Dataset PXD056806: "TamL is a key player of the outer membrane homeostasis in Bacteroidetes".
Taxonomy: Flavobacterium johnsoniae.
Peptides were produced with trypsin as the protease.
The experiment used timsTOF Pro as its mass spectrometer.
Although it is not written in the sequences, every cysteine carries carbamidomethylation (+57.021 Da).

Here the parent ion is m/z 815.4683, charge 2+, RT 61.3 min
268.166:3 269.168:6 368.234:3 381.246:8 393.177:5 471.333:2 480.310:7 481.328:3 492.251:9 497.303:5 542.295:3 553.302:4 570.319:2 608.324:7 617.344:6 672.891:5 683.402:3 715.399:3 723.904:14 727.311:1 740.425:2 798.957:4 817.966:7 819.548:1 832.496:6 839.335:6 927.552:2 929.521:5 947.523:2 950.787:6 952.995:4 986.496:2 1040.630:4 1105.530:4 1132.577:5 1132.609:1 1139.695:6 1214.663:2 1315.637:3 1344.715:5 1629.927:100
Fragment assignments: 268.166: b3-H2O, 381.246: b4-H2O, 393.177: y3, 480.310: b5-H2O, 492.251: y4, 672.891: y12++, 683.402: b7, 832.496: y7, 929.521: y8-H2O, 947.523: y8, 1132.609: y10, 1214.663: y11-NH3, 1629.927: parent
Match: LATIVNADKIVVMDK
Certainty: 90%
Next best: none found
Modifications: none; Formula: C72H128N18O22S; Monoisotopic mass: 1628.9171 Da; Mass error: +3.0 ppm; Order not fixed by the main ion series: L1-T3, I4-V5, N6-A7, K9-V11, M13-K15